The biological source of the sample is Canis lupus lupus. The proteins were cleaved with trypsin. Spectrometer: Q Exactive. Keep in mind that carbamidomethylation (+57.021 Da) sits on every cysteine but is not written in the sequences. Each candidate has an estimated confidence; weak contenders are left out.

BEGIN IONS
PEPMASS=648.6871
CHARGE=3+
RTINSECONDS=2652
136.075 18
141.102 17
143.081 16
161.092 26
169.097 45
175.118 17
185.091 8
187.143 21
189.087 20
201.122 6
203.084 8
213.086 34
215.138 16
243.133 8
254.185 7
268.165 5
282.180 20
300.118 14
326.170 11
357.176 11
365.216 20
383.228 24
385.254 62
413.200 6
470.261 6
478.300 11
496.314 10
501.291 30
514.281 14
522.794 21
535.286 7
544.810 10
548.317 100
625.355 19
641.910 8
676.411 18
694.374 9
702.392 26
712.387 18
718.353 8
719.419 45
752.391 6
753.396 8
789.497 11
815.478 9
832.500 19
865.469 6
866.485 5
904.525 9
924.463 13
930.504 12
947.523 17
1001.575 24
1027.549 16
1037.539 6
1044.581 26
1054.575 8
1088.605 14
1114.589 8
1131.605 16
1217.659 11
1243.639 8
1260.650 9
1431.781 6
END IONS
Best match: STPAITLESPDIK[+43.0058]YPLR
Confidence: 90%
Close rivals: none
Chemical formula: C87H142N22O28; Bond coverage: 12 of 16; Organism: Canis lupus; Precursor neutral mass: 1943.039 Da
Annotation:
548.317  y4
385.254  y3
169.097  internal-PA
719.419  y5
213.086  internal-PD
702.392  y5-NH3
1044.581  y8
161.092  a2
383.228  internal-TPAI
187.143  internal-IT-CO
522.794  y8 2+
189.087  b2
282.180  internal-PAI
832.500  y6
625.355  internal-PAITLE
136.075  imm(Y)
175.118  y1
947.523  y7
141.102  internal-PA-CO
1027.549  y8-NH3
215.138  internal-IT
1131.605  y9
300.118  internal-SPD
514.281  y8-NH3 2+
930.504  y7-NH3
357.176  b4
326.170  internal-PDI
496.314  internal-PAITL
815.478  y6-NH3
1260.650  y10
1114.589  y9-NH3
1243.639  y10-NH3
185.091  internal-SP
243.133  internal-LE
413.200  internal-SPDI
470.261  b5